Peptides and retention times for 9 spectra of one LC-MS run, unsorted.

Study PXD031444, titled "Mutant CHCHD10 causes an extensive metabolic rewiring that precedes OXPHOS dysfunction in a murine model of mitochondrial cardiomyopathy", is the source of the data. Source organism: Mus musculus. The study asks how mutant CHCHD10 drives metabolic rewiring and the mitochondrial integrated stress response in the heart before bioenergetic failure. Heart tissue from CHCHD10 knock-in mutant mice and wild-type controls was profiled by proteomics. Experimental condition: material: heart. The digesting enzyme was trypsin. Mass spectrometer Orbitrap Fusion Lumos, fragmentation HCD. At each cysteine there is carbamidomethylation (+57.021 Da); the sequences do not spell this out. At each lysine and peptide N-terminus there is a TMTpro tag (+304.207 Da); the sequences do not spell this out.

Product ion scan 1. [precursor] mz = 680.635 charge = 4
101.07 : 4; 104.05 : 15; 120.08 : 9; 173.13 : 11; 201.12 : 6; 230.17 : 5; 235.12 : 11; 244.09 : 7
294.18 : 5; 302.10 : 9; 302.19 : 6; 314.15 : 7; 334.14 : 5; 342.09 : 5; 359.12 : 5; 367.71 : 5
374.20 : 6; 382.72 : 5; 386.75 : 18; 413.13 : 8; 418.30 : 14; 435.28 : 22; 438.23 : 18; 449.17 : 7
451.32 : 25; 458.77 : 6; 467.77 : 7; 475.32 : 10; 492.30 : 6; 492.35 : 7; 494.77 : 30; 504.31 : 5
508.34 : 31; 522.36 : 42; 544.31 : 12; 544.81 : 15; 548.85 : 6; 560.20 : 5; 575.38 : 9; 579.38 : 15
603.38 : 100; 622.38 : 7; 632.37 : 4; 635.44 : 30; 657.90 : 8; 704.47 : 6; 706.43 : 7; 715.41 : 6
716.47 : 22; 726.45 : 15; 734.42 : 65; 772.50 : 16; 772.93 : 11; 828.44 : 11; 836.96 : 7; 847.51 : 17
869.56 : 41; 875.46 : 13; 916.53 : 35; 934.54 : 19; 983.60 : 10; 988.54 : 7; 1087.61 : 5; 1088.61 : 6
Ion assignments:
101.07	Q immonium
104.05	M immonium
120.08	F immonium
173.13	internal-LS-CO
201.12	internal-LS
235.12	internal-PH
244.09	internal-QD
302.10	internal-DDA
334.14	internal-DAF
359.12	internal-QDD
386.75	y4^2
418.30	b1
435.28	y5^2
449.17	internal-DDAF
451.32	y1
475.32	b2
492.30	y6^2
522.36	y2
548.85	y7^2
575.38	a3
603.38	b3
622.38	y8^2
635.44	y3
657.90	y9^2
706.43	a4
715.41	y10^2
734.42	b4
772.50	y4
772.93	y11^2
828.44	y12-NH3^2
836.96	y12^2
847.51	b5
869.56	y5
916.53	b6-H2O
934.54	b6
983.60	y6
Putative peptide: LGQMLSIQDDAFINPHLAK
Reliability: 99%
Not ruled out: none
Eluted at 92.7 min

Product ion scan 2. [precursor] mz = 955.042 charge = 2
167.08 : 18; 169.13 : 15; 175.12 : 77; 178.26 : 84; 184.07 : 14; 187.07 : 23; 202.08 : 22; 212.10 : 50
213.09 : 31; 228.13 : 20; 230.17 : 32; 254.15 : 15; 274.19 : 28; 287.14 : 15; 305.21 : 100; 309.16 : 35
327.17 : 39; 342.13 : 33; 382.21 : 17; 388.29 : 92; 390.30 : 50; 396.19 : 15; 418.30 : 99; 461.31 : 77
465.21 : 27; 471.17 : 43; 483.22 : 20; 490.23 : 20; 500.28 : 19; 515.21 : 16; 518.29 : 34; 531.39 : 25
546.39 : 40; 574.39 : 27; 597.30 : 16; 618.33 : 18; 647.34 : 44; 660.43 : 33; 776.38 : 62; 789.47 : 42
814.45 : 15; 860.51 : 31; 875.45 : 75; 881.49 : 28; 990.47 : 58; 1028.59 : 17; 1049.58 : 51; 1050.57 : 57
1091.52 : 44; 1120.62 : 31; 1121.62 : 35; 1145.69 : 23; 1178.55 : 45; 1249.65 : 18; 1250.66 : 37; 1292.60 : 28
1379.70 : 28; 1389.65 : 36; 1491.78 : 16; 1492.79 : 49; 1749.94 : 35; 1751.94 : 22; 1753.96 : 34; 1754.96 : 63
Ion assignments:
175.12	y1
274.19	y2
305.21	tag ion
382.21	internal-PGIN
390.30	a1
418.30	b1
500.28	y4
531.39	b2
597.30	y5-NH3
660.43	b3
789.47	b4
860.51	b5
881.49	y8
1028.59	b7
1049.58	y10
1050.57	y10 M+1
1120.62	y11
1121.62	y11 M+1
1249.65	y12
1491.78	y14
Putative peptide: IIEEAPAPGINPEVR
Reliability: 99%
Not ruled out: none
Eluted at 60.2 min

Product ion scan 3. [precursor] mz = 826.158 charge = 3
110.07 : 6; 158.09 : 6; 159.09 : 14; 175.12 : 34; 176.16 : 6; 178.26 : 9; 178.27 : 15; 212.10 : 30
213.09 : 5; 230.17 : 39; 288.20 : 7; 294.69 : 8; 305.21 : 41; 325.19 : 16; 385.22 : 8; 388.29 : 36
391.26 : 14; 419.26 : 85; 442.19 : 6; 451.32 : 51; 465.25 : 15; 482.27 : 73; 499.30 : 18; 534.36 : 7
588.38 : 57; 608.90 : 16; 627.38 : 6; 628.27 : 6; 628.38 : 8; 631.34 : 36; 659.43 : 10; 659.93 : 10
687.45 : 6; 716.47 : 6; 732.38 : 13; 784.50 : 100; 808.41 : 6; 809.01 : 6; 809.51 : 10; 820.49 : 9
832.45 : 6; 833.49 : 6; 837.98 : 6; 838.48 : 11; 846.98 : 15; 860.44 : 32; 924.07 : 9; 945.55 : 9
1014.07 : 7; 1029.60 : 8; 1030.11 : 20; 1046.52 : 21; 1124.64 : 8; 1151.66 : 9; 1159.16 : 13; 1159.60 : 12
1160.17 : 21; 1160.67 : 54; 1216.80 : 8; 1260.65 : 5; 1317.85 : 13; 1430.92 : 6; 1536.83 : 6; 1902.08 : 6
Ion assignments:
110.07	H immonium
159.09	W immonium
213.09	internal-PD
294.69	y2^2
305.21	tag ion
391.26	a1
419.26	b1
442.19	internal-PDTQ
451.32	y1
534.36	internal-TK
588.38	y2
608.90	y5^2
628.27	internal-PDTQW
631.34	b3
659.43	y6^2
659.93	y6^2 M+1
687.45	y3
732.38	b4
784.50	y4
809.01	y8^2
809.51	y8^2 M+1
820.49	p-NH3^3
832.45	a5
837.98	b9-H2O^2
838.48	b9-NH3^2
846.98	b9^2
860.44	b5
1029.60	y12^2
1030.11	y12^2 M+1
1046.52	b6
1159.60	b7
1216.80	y5
1260.65	b8
1317.85	y6
1430.92	y7
Putative peptide: NPDTQWITKPVHK
Reliability: 99%
Not ruled out: none
Eluted at 50.7 min

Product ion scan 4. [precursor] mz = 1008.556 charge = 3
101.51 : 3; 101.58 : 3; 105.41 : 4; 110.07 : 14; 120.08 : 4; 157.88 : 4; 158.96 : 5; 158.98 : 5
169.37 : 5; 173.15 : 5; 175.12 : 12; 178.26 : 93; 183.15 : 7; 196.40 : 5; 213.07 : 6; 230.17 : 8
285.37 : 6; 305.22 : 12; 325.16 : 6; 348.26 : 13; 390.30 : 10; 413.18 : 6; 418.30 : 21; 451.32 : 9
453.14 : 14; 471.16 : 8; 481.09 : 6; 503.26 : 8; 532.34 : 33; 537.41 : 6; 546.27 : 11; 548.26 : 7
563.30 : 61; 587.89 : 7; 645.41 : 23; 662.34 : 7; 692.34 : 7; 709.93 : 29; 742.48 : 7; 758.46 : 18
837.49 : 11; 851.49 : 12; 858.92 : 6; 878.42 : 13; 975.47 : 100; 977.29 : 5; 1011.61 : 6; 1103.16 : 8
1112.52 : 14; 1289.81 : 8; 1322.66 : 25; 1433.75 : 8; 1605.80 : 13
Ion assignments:
110.07	H immonium
120.08	F immonium
175.12	y1
305.22	tag ion
390.30	a1
413.18	internal-EPW
418.30	b1
532.34	b2
546.27	y5-NH3
563.30	y5
587.89	b5^2
645.41	b6^2
692.34	y6
709.93	b7^2
742.48	b4
758.46	b8^2
851.49	b9^2
858.92	y14-H2O^2
878.42	y7
975.47	y8
1112.52	y9
1289.81	b6
1322.66	y11
1605.80	y13
Putative peptide: LNPLKDEPWPLHPWEPGSFR
Reliability: 99%
Not ruled out: none
Eluted at 89.9 min

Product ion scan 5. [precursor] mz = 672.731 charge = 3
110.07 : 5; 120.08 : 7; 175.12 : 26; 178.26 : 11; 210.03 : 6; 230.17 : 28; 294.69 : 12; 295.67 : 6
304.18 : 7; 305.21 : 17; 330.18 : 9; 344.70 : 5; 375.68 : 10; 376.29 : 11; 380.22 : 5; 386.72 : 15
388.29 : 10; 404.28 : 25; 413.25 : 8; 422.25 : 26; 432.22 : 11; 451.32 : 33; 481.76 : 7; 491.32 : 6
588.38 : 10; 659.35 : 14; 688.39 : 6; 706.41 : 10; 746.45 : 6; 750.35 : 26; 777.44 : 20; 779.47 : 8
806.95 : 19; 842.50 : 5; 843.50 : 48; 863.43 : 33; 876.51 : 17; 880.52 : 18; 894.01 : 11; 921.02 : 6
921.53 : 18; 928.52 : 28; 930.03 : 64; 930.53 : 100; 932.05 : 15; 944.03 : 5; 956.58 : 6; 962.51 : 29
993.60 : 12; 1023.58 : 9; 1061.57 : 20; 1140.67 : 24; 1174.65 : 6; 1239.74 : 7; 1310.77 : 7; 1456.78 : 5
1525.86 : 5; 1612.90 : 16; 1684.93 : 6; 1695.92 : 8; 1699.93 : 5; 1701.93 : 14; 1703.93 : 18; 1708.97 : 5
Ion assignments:
120.08	F immonium
175.12	y1
305.21	tag ion
376.29	a1
404.28	b1
491.32	b2
688.39	b5-H2O
706.41	b5
777.44	b6
779.47	y4
806.95	y13^2
876.51	b7
880.52	y5
921.53	b13^2
993.60	y6
1023.58	b8
1140.67	y7
1239.74	y8
1310.77	y9
1525.86	y12
1612.90	y13
Putative peptide: VSGGTAVFITGKDR
Reliability: 99%
Not ruled out: none
Eluted at 51.6 min

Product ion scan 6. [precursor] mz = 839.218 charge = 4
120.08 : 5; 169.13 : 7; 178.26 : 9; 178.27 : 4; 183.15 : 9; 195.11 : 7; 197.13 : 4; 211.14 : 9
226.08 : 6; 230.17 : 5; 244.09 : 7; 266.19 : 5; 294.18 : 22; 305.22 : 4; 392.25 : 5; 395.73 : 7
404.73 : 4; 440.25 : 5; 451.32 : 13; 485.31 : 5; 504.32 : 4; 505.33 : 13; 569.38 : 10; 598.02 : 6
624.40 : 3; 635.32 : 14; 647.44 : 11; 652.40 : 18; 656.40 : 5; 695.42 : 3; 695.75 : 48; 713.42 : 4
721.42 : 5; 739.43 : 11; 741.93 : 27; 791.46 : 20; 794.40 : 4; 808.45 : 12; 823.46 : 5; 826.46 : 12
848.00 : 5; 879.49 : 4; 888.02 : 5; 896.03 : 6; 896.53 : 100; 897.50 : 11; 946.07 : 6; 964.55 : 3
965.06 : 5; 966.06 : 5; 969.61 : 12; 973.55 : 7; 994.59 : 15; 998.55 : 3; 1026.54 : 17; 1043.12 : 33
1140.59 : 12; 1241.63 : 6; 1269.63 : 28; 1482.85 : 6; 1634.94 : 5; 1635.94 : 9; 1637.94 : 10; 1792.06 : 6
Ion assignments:
120.08	F immonium
169.13	internal-PV-CO
183.15	internal-PL-CO
195.11	internal-PP
197.13	internal-PV
211.14	internal-PL
226.08	internal-EN-H2O
244.09	internal-EN
294.18	internal-PPV
305.22	tag ion
392.25	b1
451.32	y1
485.31	y6^2
505.33	b2
598.02	y13^3
624.40	a3
647.44	y3
652.40	b3
656.40	y8^2
695.75	y16^3
713.42	y9^2
721.42	b4-H2O
739.43	b4
741.93	y10^2
791.46	y11^2
808.45	b5-H2O
826.46	b5
848.00	y12^2
879.49	b6-H2O
888.02	y13-NH3^2
896.53	y13^2
897.50	b6
946.07	y14^2
969.61	y6
994.59	y15^2
998.55	a7
1026.54	b7
1043.12	y16^2
1140.59	b8
1241.63	a9
1269.63	b9
1482.85	y10
1792.06	y13
Putative peptide: SLFSSAENEPPVPLVGNWRPPQPVK
Reliability: 99%
Not ruled out: none
Eluted at 92.3 min

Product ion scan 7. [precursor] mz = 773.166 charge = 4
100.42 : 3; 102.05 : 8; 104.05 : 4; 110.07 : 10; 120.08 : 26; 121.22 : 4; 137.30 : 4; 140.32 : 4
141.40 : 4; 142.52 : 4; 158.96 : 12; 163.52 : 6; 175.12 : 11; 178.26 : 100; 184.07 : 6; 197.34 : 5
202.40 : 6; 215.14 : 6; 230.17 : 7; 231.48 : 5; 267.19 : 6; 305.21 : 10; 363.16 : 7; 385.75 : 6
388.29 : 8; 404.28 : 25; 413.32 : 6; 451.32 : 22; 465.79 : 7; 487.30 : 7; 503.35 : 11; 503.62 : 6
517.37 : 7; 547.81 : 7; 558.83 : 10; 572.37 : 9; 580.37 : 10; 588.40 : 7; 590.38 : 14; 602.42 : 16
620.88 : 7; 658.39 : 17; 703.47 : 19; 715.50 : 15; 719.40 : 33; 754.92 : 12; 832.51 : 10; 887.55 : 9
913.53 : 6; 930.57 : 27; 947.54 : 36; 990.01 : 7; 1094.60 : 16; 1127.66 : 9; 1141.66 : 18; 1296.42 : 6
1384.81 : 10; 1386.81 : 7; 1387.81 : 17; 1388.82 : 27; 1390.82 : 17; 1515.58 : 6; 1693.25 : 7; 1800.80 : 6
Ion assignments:
102.05	E immonium
104.05	M immonium
110.07	H immonium
120.08	F immonium
175.12	y1
305.21	tag ion
404.28	b1
465.79	y5^2
503.35	b2
503.62	y10^3
558.83	y6^2
572.37	b3-H2O
590.38	b3
703.47	b4
719.40	y9^2
754.92	y10^2
832.51	b5
930.57	y5
947.54	b6
990.01	y14-NH3^2
1094.60	b7
Putative peptide: VVSLEDFMENLAPSHWPPEKR
Reliability: 99%
Not ruled out: none
Eluted at 106.9 min

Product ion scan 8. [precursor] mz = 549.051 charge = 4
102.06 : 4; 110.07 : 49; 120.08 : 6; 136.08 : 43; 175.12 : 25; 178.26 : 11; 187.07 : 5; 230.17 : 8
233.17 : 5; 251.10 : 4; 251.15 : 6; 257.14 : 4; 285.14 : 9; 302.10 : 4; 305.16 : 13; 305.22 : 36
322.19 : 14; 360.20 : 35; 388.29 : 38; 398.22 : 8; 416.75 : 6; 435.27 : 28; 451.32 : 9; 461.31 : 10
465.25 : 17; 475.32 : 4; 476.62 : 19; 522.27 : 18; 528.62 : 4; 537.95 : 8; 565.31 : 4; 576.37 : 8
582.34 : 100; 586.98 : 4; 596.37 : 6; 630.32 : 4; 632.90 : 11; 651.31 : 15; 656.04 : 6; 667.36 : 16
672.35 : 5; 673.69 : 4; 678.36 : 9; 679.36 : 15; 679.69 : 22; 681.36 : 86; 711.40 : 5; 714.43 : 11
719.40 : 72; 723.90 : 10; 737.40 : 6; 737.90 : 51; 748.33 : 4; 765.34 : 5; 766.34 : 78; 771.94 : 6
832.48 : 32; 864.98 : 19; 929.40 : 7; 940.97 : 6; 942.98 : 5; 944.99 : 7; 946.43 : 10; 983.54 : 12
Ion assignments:
102.06	E immonium
110.07	H immonium
120.08	F immonium
136.08	Y immonium
175.12	y1
187.07	internal-GE
251.15	internal-LH
257.14	internal-HF-CO
285.14	internal-HF
302.10	internal-GED
305.16	y2-NH3
305.22	tag ion
322.19	y2
360.20	y5^2
398.22	internal-LHF
416.75	y6^2
435.27	y3
465.25	b1
476.62	y8^3
522.27	b2
537.95	b8^3
565.31	y4-NH3
582.34	y4
586.98	b9^3
596.37	internal-YK
632.90	y7^2
651.31	b3
672.35	b6-H2O^2
681.36	b6^2
711.40	internal-DYK
714.43	y8^2
719.40	y5
737.90	b7^2
748.33	b4-H2O
766.34	b4
771.94	y9^2
832.48	y6
864.98	y11^2
929.40	b5
Putative peptide: CGEDYKLHFIFR
Reliability: 99%
Not ruled out: none
Eluted at 64.4 min

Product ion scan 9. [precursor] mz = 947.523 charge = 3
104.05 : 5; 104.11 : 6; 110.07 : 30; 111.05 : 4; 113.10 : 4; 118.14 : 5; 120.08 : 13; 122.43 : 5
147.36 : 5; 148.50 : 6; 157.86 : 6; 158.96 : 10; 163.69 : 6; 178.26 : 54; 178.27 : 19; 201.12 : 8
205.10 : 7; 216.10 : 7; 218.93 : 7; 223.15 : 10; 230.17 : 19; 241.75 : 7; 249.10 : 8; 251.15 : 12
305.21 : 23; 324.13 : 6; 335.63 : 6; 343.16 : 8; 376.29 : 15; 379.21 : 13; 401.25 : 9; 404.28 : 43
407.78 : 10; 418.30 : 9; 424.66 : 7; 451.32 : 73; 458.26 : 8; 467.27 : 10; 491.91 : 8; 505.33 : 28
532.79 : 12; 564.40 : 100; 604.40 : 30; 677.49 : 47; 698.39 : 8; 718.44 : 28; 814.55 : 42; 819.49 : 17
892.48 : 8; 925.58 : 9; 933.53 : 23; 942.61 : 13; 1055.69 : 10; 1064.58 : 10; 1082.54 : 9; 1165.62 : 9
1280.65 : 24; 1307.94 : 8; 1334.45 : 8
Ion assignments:
104.05	M immonium
110.07	H immonium
201.12	internal-TV
216.10	internal-NT
223.15	internal-HI-CO
251.15	internal-HI
305.21	tag ion
343.16	internal-DLN
376.29	a1
379.21	internal-LQH
404.28	b1
407.78	y4^2
451.32	y1
505.33	b2
564.40	y2
604.40	b3
677.49	y3
718.44	b4
814.55	y4
819.49	b5
925.58	y5-NH3
933.53	b6
942.61	y5
1055.69	y6
1064.58	b7
1082.54	b16^2
1165.62	b8
1280.65	b9
Putative peptide: VTVNTNMTDLNDYLQHILK
Reliability: 99%
Not ruled out: none
Eluted at 105.9 min